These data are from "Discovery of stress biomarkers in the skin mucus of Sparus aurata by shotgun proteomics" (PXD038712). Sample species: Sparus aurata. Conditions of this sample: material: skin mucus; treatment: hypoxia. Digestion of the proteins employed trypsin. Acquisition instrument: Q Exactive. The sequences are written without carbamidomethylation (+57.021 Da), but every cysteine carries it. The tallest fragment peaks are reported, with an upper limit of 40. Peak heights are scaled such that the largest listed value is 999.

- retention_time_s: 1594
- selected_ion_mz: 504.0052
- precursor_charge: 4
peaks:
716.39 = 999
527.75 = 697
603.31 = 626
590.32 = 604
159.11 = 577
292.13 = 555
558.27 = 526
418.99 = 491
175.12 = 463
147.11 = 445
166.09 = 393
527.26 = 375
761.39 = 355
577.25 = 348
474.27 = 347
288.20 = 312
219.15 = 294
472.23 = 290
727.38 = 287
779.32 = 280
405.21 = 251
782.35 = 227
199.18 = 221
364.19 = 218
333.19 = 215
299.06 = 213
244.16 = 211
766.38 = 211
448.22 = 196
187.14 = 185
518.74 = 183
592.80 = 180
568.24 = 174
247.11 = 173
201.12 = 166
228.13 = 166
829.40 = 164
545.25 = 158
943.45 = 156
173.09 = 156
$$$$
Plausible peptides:
* IKEEQSNIQTDHSGISAR, fairly confident, 90%
Monoisotopic mass: 2011.9923 Da
Mass error: -0.3 ppm
Cleavages seen: 6 of 17
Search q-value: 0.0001
Source protein: Dedicator of cytokinesis 2 (DOCK2, A0A671ULI5)
Position in protein: 199-216
Measured neutral mass: 2011.992 Da
Order not shown by the fragments: I1-N7, I8-Q9, T10-D11, S13-I15, S16-A17
Fragment annotation: 175.12 -> y1, 333.19 -> y3, 590.32 -> y6, 727.38 -> y7, 364.19 -> y7^2, 943.45 -> y9, 472.23 -> y9^2, 592.80 -> y11^2, 829.40 -> b7, 527.75 -> y10-NH3^2